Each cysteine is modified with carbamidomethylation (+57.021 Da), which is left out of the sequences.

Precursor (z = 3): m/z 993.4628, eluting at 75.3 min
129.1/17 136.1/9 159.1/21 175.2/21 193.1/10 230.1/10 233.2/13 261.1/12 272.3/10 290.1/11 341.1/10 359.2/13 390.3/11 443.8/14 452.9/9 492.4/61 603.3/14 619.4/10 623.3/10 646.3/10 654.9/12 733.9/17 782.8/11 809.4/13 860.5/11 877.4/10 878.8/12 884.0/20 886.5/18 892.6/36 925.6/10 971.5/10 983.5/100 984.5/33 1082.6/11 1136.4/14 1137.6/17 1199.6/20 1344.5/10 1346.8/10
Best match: NPM[+15.9949]FGHIHTDAAWSSDLVPPADELADR
Match probability: 90%
PTMs: oxidation on M3; Chemical formula: C130H192N36O43S; Monoisotopic mass: 2977.3665 Da; Protein: Acyl-CoA dehydrogenase FadE36 (fadE36, I7FMQ8); Location: 251-277; Protein's organism: Mycolicibacterium smegmatis; Neutral mass: 2977.367 Da; Stretches of unproven order: N1-M3, F4-A11, W13-D16, P20-D22, E23-A25
Explained peaks:
159.1	immonium W
175.2	y1
272.3	y2-H2O
290.1	y2
359.2	b3
443.8	y8 2+
492.4	y9 2+
603.3	y5
619.4	b11 2+
654.9	b12 2+
733.9	y14-H2O 2+
886.5	y8
892.6	b16 2+
983.5	y9
984.5	y9 M+1
1082.6	y10
1199.6	y22-H2O 2+

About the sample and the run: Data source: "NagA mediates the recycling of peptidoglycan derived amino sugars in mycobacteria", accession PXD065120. Sample species: Mycolicibacterium smegmatis. Sample conditions: material: whole cells; medium: Middlebrook 7H9; time: mid-exponential phase (OD600 0.8); genotype: nagA deletion mutant. Proteolysis: trypsin. Acquired on Orbitrap Fusion. Fragment tolerance: 0.5 m/z.